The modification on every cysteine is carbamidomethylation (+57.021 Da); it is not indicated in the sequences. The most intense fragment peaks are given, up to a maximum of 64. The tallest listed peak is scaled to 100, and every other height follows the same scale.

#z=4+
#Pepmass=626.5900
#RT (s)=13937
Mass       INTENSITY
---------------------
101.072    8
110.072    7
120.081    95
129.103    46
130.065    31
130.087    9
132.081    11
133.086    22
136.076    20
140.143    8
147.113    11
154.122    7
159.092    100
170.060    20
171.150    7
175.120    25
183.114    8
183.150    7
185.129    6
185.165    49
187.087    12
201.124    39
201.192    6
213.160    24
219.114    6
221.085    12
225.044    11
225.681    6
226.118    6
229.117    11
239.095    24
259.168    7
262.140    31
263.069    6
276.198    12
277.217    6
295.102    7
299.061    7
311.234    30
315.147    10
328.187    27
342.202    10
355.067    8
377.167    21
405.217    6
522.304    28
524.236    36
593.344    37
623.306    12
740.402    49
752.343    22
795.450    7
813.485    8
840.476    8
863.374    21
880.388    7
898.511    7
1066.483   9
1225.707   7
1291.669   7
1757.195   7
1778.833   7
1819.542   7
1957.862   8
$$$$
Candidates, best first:
#1 VLDIIATINKGSIVWQEVFDDK (99%)
PTMs: none
Monoisotopic mass: 2502.3370 Da
Precursor mass error: -2.4 ppm
Share of listed intensity explained: 54%
Bond coverage: 10 of 21
Observed mass: 2502.331 Da
Residues the ladder does not order: V1-L2, I4-S12, I13-V14, W15-Q16
Annotated peaks:
m/z 101.072: Q immonium
m/z 120.081: F immonium
m/z 129.103: y1-H2O
m/z 130.087: y1-NH3
m/z 147.113: y1
m/z 159.092: W immonium
m/z 183.114: int(SI-H2O)
m/z 185.129: int(IA)
m/z 185.165: a2
m/z 201.124: int(SI)
m/z 213.160: b2
m/z 229.117: int(LD)
m/z 262.140: y2
m/z 315.147: int(WQ)
m/z 328.187: b3
m/z 342.202: int(LDI)
m/z 377.167: y3
m/z 524.236: y4
m/z 623.306: y5
m/z 752.343: y6
m/z 863.374: y7-NH3
m/z 1066.483: y8
m/z 1225.707: b12

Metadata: Sample species: Homo sapiens. Recorded for this sample: material: primary fibroblasts; treatment: untreated control; extract: cytoplasmic fraction; method: LC-MS/MS data-dependent, Q Exactive, label-free. Protease: trypsin. MS/MS fragmentation: HCD.